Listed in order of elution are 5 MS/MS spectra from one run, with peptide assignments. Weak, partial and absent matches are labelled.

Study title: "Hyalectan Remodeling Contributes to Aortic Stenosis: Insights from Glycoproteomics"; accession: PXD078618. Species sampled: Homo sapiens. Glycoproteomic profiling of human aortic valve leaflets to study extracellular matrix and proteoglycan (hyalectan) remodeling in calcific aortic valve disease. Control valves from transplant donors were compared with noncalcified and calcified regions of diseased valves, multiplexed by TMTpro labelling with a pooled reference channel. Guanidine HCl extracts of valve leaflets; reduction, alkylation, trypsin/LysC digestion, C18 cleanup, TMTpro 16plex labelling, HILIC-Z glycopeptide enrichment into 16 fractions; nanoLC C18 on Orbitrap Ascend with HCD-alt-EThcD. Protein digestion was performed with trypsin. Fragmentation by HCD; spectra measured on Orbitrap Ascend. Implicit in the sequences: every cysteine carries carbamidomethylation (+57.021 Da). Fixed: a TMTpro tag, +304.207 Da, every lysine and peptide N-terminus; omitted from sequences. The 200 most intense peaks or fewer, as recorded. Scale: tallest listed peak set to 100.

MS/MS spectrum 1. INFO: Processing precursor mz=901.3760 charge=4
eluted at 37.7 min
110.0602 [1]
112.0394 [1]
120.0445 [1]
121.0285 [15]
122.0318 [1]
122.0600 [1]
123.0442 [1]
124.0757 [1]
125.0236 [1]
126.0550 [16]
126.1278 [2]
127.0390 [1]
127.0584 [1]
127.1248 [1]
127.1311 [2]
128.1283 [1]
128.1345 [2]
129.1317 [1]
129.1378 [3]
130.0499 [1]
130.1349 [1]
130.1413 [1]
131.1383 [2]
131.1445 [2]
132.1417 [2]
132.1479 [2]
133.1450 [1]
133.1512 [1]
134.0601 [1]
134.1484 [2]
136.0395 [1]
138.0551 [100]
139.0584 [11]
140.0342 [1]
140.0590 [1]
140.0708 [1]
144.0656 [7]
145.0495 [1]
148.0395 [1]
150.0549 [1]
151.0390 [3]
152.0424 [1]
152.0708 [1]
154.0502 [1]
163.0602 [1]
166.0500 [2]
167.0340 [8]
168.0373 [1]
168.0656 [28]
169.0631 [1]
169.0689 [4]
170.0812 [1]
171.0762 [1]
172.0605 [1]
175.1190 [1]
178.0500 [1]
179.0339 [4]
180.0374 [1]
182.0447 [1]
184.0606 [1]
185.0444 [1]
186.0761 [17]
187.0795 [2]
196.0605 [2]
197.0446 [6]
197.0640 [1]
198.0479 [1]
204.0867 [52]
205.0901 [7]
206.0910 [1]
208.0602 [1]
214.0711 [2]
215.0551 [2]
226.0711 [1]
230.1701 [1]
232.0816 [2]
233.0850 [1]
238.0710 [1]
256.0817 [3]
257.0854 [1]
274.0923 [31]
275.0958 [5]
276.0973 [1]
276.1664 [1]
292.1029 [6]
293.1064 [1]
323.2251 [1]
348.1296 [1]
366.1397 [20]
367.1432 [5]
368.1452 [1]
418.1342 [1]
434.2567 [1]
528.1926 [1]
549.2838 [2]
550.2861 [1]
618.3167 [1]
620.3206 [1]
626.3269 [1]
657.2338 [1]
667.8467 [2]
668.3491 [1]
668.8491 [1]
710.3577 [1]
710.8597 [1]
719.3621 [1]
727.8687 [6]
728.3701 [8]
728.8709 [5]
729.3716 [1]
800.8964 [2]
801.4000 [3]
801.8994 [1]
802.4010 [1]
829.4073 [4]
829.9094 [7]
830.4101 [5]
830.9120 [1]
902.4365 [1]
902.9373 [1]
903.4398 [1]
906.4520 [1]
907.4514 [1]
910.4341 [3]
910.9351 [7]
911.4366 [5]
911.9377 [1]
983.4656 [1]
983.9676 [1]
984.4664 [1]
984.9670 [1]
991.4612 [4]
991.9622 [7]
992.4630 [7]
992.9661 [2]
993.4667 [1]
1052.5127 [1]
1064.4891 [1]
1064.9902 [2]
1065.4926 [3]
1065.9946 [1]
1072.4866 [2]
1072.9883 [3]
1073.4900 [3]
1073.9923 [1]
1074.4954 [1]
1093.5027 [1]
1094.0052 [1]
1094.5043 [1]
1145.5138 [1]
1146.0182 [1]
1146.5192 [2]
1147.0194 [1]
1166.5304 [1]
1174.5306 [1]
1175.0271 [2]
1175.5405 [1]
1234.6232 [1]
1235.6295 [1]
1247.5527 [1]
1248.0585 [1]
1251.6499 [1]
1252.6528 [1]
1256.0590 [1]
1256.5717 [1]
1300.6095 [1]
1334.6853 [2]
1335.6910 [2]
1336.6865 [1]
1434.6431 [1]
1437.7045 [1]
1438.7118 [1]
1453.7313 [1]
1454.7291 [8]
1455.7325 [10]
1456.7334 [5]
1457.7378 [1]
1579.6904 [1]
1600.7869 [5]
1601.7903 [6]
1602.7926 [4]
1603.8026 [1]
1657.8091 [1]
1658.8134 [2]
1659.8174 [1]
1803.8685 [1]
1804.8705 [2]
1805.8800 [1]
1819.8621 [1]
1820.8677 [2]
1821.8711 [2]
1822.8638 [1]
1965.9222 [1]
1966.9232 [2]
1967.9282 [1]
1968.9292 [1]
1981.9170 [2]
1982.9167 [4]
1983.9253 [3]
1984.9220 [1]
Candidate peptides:
  EDALN[Glycan:HexNAc4Hex5Fuc1NeuAc2]ETR [90%]
Modified residues: an N-glycan of composition HexNAc4Hex5Fuc1NeuAc2 on N5 | Monoisotopic mass: 3601.4731 Da | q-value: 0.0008
Interpreted peaks:
m/z 126.1278: reporter
m/z 127.1248: reporter
m/z 127.1311: reporter
m/z 128.1283: reporter
m/z 128.1345: reporter
m/z 129.1317: reporter
m/z 129.1378: reporter
m/z 130.1349: reporter
m/z 130.1413: reporter
m/z 131.1383: reporter
m/z 131.1445: reporter
m/z 132.1417: reporter
m/z 132.1479: reporter
m/z 133.1450: reporter
m/z 133.1512: reporter
m/z 134.1484: reporter
m/z 138.0551: ox HexNAc fragment
m/z 139.0584: ox HexNAc fragment isotope
m/z 144.0656: ox HexNAc fragment
m/z 168.0656: ox HexNAc-2H2O
m/z 169.0689: ox HexNAc-2H2O isotope
m/z 186.0761: ox HexNAc-H2O
m/z 187.0795: ox HexNAc-H2O isotope
m/z 204.0867: ox HexNAc
m/z 205.0901: ox HexNAc isotope
m/z 206.0910: ox HexNAc 2nd isotope
m/z 274.0923: ox NeuAc-H2O
m/z 275.0958: ox NeuAc-H2O isotope
m/z 276.0973: ox NeuAc-H2O 2nd isotope
m/z 276.1664: y2+
m/z 292.1029: ox NeuAc
m/z 293.1064: ox NeuAc isotope
m/z 366.1397: ox HexHexNAc
m/z 367.1432: ox HexHexNAc isotope
m/z 368.1452: ox HexHexNAc 2nd isotope
m/z 549.2838: b2+
m/z 550.2861: b2+ isotope
m/z 727.8687: Y1++
m/z 728.3701: Y1++ isotope
m/z 728.8709: Y1++ 2nd isotope
m/z 729.3716: Y1++ 3rd isotope
m/z 800.8964: Y1+Fuc++
m/z 801.4000: Y1+Fuc++ isotope
m/z 801.8994: Y1+Fuc++ 2nd isotope
m/z 802.4010: Y1+Fuc++ 3rd isotope
m/z 829.4073: Y2++
m/z 829.9094: Y2++ isotope
m/z 830.4101: Y2++ 2nd isotope
m/z 830.9120: Y2++ 3rd isotope
m/z 910.4341: Y3++
m/z 910.9351: Y3++ isotope
m/z 911.4366: Y3++ 2nd isotope
m/z 911.9377: Y3++ 3rd isotope
m/z 991.4612: Y4++
m/z 991.9622: Y4++ isotope
m/z 992.4630: Y4++ 2nd isotope
m/z 992.9661: Y4++ 3rd isotope
m/z 1072.4866: Y5++
m/z 1072.9883: Y5++ isotope
m/z 1073.4900: Y5++ 2nd isotope
m/z 1073.9923: Y5++ 3rd isotope
m/z 1454.7291: Y1+
m/z 1455.7325: Y1+ isotope
m/z 1456.7334: Y1+ 2nd isotope
m/z 1457.7378: Y1+ 3rd isotope
m/z 1600.7869: Y1+Fuc+
m/z 1601.7903: Y1+Fuc+ isotope
m/z 1602.7926: Y1+Fuc+ 2nd isotope
m/z 1603.8026: Y1+Fuc+ 3rd isotope
m/z 1657.8091: Y2+
m/z 1658.8134: Y2+ isotope
m/z 1659.8174: Y2+ 2nd isotope
m/z 1819.8621: Y3+
m/z 1820.8677: Y3+ isotope
m/z 1821.8711: Y3+ 2nd isotope
m/z 1822.8638: Y3+ 3rd isotope
m/z 1981.9170: Y4+
m/z 1982.9167: Y4+ isotope
m/z 1983.9253: Y4+ 2nd isotope
m/z 1984.9220: Y4+ 3rd isotope

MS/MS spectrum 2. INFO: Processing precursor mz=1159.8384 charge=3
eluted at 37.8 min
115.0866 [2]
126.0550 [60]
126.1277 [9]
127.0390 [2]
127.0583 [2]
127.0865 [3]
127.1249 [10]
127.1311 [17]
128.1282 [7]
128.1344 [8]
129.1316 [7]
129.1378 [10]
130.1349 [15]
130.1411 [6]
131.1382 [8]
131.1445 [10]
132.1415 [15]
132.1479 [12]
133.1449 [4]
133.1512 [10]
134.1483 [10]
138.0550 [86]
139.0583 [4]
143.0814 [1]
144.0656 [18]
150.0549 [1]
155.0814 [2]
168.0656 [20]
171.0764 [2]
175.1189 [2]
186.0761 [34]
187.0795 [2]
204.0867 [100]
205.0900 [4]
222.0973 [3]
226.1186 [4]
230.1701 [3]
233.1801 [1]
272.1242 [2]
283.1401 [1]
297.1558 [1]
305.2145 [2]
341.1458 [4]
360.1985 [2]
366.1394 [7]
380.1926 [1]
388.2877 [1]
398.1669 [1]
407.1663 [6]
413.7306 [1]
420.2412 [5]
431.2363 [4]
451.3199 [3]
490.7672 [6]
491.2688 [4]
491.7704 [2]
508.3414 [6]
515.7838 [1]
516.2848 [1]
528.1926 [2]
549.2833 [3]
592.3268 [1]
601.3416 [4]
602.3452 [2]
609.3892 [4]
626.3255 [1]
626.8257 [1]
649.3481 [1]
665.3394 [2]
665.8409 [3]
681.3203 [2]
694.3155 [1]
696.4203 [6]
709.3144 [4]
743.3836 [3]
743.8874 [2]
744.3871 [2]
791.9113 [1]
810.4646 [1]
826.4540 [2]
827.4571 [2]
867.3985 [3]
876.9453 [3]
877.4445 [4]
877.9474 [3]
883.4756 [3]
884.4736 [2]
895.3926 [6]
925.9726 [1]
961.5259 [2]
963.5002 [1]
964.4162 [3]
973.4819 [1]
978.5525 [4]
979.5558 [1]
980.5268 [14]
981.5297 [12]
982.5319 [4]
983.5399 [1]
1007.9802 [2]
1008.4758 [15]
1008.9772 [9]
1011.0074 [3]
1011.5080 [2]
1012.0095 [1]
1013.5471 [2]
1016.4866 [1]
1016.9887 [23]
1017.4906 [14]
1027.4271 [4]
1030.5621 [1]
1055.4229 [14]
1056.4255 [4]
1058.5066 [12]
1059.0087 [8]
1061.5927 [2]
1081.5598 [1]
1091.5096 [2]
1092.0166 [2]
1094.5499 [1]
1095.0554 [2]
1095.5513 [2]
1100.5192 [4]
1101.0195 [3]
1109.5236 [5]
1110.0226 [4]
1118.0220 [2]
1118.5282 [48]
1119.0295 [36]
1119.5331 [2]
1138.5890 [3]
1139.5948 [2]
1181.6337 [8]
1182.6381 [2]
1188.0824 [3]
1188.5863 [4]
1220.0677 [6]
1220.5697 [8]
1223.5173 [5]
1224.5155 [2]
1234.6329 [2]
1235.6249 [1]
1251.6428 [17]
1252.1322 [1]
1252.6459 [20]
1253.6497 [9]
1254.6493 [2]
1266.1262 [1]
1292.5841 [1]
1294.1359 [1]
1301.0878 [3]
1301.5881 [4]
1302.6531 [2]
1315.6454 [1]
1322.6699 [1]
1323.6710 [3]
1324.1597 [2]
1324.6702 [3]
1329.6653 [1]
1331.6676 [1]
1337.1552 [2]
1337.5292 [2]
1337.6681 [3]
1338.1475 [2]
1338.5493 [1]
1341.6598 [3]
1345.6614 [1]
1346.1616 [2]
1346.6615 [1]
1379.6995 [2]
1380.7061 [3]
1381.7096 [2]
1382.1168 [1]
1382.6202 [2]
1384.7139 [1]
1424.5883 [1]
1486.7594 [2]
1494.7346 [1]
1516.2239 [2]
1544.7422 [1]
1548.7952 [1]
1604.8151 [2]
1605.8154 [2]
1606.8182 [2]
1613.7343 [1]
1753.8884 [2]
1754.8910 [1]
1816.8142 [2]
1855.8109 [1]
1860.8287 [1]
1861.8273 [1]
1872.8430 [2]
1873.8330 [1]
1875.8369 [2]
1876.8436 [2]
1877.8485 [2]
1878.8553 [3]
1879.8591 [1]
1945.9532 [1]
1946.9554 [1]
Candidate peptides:
  DECWCPANSTGK with an N-glycan of about 1445 Da, composition not settled [90%]
Interpreted peaks:
m/z 126.1277: reporter
m/z 127.1249: reporter
m/z 127.1311: reporter
m/z 128.1282: reporter
m/z 128.1344: reporter
m/z 129.1316: reporter
m/z 129.1378: reporter
m/z 130.1349: reporter
m/z 130.1411: reporter
m/z 131.1382: reporter
m/z 131.1445: reporter
m/z 132.1415: reporter
m/z 132.1479: reporter
m/z 133.1449: reporter
m/z 133.1512: reporter
m/z 134.1483: reporter
m/z 138.0550: ox HexNAc fragment
m/z 139.0583: ox HexNAc fragment isotope
m/z 144.0656: ox HexNAc fragment
m/z 168.0656: ox HexNAc-2H2O
m/z 186.0761: ox HexNAc-H2O
m/z 187.0795: ox HexNAc-H2O isotope
m/z 204.0867: ox HexNAc
m/z 205.0900: ox HexNAc isotope
m/z 283.1401: internal PAN
m/z 305.2145: intact tag
m/z 366.1394: ox HexHexNAc
m/z 420.2412: b1+
m/z 451.3199: y1+
m/z 508.3414: y2+
m/z 528.1926: ox Hex2HexNAc
m/z 549.2833: b2+
m/z 609.3892: y3+
m/z 681.3203: a3+
m/z 696.4203: y4+
m/z 709.3144: b3+
m/z 867.3985: a4+
m/z 895.3926: b4+
m/z 961.5259: y7-NH3+
m/z 978.5525: y7+
m/z 979.5558: y7+ isotope
m/z 1016.9887: Y0++
m/z 1017.4906: Y0++ isotope
m/z 1027.4271: a5+
m/z 1055.4229: b5+
m/z 1056.4255: b5+ isotope
m/z 1118.5282: Y1++
m/z 1119.0295: Y1++ isotope
m/z 1119.5331: Y1++ 2nd isotope
m/z 1138.5890: y8+
m/z 1139.5948: y8+ isotope
m/z 1220.0677: Y2++
m/z 1220.5697: Y2++ isotope
m/z 1223.5173: b7+
m/z 1224.5155: b7+ isotope
m/z 1301.0878: Y3++
m/z 1301.5881: Y3++ isotope
m/z 1613.7343: y11+

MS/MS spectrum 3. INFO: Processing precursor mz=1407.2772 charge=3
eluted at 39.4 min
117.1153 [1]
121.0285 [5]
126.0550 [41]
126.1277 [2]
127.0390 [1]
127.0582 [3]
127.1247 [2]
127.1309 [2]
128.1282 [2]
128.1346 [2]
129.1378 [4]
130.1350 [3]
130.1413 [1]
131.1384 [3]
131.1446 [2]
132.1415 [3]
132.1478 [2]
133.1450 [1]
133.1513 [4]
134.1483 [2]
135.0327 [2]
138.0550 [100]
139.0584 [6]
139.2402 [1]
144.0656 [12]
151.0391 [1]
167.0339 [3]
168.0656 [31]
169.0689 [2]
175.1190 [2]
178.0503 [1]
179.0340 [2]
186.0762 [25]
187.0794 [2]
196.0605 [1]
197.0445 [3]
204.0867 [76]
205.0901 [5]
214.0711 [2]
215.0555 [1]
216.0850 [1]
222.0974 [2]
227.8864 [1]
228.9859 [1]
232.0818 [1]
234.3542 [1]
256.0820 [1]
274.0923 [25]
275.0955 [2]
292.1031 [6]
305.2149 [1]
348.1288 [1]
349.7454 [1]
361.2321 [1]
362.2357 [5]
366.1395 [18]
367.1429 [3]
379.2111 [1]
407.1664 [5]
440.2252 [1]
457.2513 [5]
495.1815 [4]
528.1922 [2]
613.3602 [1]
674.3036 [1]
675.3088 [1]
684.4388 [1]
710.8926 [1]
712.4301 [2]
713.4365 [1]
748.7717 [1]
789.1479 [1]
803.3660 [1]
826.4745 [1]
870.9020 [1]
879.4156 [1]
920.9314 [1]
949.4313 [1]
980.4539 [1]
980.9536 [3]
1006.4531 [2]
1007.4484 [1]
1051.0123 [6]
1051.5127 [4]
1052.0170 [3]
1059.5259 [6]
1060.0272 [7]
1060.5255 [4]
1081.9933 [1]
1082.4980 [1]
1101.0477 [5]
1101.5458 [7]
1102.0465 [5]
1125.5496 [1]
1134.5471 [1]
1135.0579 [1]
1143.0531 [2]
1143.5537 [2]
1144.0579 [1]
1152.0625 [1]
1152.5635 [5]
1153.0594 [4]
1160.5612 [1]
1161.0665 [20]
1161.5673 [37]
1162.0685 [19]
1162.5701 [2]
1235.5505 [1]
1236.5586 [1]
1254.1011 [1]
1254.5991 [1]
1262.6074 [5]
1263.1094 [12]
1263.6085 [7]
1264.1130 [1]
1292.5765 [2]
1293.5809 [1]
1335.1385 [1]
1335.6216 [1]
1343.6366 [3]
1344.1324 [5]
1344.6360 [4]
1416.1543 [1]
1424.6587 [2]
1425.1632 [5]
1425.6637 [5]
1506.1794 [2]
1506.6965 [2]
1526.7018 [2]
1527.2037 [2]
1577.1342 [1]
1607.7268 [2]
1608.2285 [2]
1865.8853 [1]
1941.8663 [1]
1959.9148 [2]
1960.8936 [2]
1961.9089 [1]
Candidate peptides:
  GPPGVNGTQGFQGCPGQR plus an N-glycan near 2102 Da; its composition is open [90%]
Interpreted peaks:
m/z 126.1277: reporter
m/z 127.1247: reporter
m/z 127.1309: reporter
m/z 128.1282: reporter
m/z 128.1346: reporter
m/z 129.1378: reporter
m/z 130.1350: reporter
m/z 130.1413: reporter
m/z 131.1384: reporter
m/z 131.1446: reporter
m/z 132.1415: reporter
m/z 132.1478: reporter
m/z 133.1450: reporter
m/z 133.1513: reporter
m/z 134.1483: reporter
m/z 138.0550: ox HexNAc fragment
m/z 139.0584: ox HexNAc fragment isotope
m/z 144.0656: ox HexNAc fragment
m/z 168.0656: ox HexNAc-2H2O
m/z 169.0689: ox HexNAc-2H2O isotope
m/z 175.1190: y1+
m/z 186.0762: ox HexNAc-H2O
m/z 187.0794: ox HexNAc-H2O isotope
m/z 204.0867: ox HexNAc
m/z 205.0901: ox HexNAc isotope
m/z 305.2149: intact tag
m/z 362.2357: b1+
m/z 366.1395: ox HexHexNAc
m/z 367.1429: ox HexHexNAc isotope
m/z 440.2252: y4-NH3+
m/z 457.2513: y4+
m/z 528.1922: ox Hex2HexNAc
m/z 674.3036: y6+
m/z 675.3088: y6+ isotope
m/z 684.4388: a5+
m/z 712.4301: b5+
m/z 713.4365: b5+ isotope
m/z 826.4745: b6+
m/z 1006.4531: y9+
m/z 1007.4484: y9+ isotope
m/z 1059.5259: Y0++
m/z 1060.0272: Y0++ isotope
m/z 1060.5255: Y0++ 2nd isotope
m/z 1161.0665: Y1++
m/z 1161.5673: Y1++ isotope
m/z 1162.0685: Y1++ 2nd isotope
m/z 1162.5701: Y1++ 3rd isotope
m/z 1262.6074: Y2++
m/z 1263.1094: Y2++ isotope
m/z 1263.6085: Y2++ 2nd isotope
m/z 1264.1130: Y2++ 3rd isotope
m/z 1292.5765: y12+
m/z 1293.5809: y12+ isotope
m/z 1343.6366: Y3++
m/z 1344.1324: Y3++ isotope
m/z 1344.6360: Y3++ 2nd isotope
m/z 1424.6587: Y4++
m/z 1425.1632: Y4++ isotope
m/z 1425.6637: Y4++ 2nd isotope

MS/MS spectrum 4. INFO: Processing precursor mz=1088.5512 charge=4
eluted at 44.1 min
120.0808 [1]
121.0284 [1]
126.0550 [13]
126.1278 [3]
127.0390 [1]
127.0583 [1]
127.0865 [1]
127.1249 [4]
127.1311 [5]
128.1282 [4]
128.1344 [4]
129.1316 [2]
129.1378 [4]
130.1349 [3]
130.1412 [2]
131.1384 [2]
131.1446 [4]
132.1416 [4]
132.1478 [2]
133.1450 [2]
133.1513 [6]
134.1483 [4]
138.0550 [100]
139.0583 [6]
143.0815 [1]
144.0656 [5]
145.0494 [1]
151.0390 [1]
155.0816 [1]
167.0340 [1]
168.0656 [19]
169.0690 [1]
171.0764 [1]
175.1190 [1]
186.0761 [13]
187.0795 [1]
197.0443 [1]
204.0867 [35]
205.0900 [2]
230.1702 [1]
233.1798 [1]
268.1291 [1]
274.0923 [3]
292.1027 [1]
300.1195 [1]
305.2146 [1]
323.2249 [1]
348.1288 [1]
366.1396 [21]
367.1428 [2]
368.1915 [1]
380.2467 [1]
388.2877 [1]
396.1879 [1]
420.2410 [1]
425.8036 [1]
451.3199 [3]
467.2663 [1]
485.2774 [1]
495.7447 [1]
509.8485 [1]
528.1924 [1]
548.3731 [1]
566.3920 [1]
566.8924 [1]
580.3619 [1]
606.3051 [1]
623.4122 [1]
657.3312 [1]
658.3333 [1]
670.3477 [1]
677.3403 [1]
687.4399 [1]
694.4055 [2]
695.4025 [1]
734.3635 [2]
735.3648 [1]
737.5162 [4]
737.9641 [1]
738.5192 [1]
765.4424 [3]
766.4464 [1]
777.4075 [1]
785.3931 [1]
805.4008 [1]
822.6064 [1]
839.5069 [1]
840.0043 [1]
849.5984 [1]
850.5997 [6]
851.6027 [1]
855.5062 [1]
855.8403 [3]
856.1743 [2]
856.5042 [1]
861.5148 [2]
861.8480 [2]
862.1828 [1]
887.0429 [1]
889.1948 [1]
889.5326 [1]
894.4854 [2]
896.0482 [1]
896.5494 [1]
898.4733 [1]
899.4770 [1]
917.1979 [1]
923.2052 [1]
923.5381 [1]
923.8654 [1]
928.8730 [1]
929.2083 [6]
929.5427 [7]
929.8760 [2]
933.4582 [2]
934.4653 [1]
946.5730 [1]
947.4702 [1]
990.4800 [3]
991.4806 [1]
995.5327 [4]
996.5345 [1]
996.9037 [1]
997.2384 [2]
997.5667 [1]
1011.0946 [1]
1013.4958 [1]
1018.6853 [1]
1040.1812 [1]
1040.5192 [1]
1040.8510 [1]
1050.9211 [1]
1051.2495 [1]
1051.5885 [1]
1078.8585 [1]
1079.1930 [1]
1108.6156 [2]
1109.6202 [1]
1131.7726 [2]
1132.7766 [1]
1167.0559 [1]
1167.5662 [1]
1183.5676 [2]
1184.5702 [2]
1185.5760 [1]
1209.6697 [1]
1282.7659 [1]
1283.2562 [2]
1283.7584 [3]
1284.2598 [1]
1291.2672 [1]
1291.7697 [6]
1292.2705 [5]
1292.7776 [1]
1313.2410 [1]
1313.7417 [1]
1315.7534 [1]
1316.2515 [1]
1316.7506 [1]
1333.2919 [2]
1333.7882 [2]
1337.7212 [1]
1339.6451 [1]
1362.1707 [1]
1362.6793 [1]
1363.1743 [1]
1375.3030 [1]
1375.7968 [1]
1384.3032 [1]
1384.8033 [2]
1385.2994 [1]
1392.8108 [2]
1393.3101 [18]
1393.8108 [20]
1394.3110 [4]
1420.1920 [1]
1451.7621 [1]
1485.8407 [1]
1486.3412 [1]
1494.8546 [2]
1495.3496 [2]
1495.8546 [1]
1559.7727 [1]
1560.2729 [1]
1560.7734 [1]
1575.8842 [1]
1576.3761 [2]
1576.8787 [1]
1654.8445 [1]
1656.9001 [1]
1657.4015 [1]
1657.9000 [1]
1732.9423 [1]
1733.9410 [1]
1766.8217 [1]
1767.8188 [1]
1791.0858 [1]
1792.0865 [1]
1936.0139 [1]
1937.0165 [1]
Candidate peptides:
  KIPAINQTITEANEK with an N-glycan of about 1769 Da, composition not settled [90%]
Interpreted peaks:
m/z 126.1278: reporter
m/z 127.1249: reporter
m/z 127.1311: reporter
m/z 128.1282: reporter
m/z 128.1344: reporter
m/z 129.1316: reporter
m/z 129.1378: reporter
m/z 130.1349: reporter
m/z 130.1412: reporter
m/z 131.1384: reporter
m/z 131.1446: reporter
m/z 132.1416: reporter
m/z 132.1478: reporter
m/z 133.1450: reporter
m/z 133.1513: reporter
m/z 134.1483: reporter
m/z 138.0550: ox HexNAc fragment
m/z 139.0583: ox HexNAc fragment isotope
m/z 144.0656: ox HexNAc fragment
m/z 168.0656: ox HexNAc-2H2O
m/z 169.0690: ox HexNAc-2H2O isotope
m/z 186.0761: ox HexNAc-H2O
m/z 187.0795: ox HexNAc-H2O isotope
m/z 204.0867: ox HexNAc
m/z 205.0900: ox HexNAc isotope
m/z 305.2146: intact tag
m/z 366.1396: ox HexHexNAc
m/z 367.1428: ox HexHexNAc isotope
m/z 451.3199: y1+
m/z 509.8485: b4++
m/z 528.1924: ox Hex2HexNAc
m/z 580.3619: y2+
m/z 694.4055: y3+
m/z 695.4025: y3+ isotope
m/z 737.5162: b1+
m/z 738.5192: b1+ isotope
m/z 765.4424: y4+
m/z 766.4464: y4+ isotope
m/z 850.5997: b2+
m/z 851.6027: b2+ isotope
m/z 861.5148: Y0+++
m/z 861.8480: Y0+++ isotope
m/z 862.1828: Y0+++ 2nd isotope
m/z 894.4854: y5+
m/z 929.2083: Y1+++
m/z 929.5427: Y1+++ isotope
m/z 929.8760: Y1+++ 2nd isotope
m/z 995.5327: y6+
m/z 996.5345: y6+ isotope
m/z 996.9037: Y2+++
m/z 997.2384: Y2+++ isotope
m/z 997.5667: Y2+++ 2nd isotope
m/z 1018.6853: b4+
m/z 1108.6156: y7+
m/z 1109.6202: y7+ isotope
m/z 1131.7726: b5+
m/z 1132.7766: b5+ isotope
m/z 1209.6697: y8+
m/z 1291.7697: Y0++
m/z 1292.2705: Y0++ isotope
m/z 1292.7776: Y0++ 2nd isotope
m/z 1393.3101: Y1++
m/z 1393.8108: Y1++ isotope
m/z 1394.3110: Y1++ 2nd isotope
m/z 1494.8546: Y2++
m/z 1495.3496: Y2++ isotope
m/z 1495.8546: Y2++ 2nd isotope
m/z 1656.9001: Y4++
m/z 1657.4015: Y4++ isotope
m/z 1657.9000: Y4++ 2nd isotope

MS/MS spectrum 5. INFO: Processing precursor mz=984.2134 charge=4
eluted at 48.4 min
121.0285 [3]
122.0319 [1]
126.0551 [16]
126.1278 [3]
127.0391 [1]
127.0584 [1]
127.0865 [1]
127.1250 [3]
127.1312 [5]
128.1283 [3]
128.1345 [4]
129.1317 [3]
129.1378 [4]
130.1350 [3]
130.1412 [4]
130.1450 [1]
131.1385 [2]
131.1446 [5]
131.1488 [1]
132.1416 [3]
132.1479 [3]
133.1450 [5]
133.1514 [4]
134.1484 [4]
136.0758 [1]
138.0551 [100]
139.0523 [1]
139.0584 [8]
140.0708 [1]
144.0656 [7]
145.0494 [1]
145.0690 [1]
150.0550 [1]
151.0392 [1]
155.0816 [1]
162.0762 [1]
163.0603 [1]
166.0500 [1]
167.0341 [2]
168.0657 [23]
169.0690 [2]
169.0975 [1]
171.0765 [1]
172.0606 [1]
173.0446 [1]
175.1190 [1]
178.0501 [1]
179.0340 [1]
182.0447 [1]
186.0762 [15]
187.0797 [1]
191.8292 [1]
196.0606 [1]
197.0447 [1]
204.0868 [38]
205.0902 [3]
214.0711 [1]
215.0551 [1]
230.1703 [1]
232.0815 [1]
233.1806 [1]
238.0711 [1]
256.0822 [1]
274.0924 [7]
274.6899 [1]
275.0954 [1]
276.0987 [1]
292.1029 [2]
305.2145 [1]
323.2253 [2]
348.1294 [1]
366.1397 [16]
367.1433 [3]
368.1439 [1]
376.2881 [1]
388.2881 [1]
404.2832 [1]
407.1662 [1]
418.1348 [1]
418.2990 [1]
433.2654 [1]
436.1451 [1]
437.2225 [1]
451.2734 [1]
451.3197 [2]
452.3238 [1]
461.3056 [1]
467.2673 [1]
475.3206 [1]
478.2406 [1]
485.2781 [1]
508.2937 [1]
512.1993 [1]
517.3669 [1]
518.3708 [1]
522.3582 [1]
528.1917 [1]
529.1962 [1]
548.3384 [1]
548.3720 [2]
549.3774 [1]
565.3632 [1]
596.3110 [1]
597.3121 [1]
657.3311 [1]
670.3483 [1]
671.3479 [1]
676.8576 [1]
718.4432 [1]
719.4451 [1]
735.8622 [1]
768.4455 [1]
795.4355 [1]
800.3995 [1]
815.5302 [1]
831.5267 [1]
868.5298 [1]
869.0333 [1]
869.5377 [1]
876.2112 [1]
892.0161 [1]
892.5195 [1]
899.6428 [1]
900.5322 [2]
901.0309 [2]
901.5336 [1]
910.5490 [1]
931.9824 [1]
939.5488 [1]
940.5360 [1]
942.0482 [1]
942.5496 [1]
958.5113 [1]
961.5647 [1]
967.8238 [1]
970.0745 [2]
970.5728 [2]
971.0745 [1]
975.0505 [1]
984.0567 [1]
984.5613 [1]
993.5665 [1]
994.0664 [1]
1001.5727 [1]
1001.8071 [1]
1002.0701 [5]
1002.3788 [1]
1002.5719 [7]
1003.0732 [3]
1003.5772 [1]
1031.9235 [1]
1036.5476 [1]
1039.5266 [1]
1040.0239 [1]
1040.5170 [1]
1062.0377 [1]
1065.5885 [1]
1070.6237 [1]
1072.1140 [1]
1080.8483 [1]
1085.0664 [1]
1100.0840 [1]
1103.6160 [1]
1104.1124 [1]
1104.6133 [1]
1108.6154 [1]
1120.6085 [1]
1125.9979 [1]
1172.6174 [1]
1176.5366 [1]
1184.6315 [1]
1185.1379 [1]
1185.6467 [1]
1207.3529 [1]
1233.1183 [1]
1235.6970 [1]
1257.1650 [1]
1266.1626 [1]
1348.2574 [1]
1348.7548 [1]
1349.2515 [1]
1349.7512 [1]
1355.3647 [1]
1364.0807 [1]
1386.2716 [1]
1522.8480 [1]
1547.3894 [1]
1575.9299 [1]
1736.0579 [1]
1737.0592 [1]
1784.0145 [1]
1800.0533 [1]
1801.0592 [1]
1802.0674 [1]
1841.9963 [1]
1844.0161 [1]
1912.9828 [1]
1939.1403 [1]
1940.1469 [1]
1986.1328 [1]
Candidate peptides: unassigned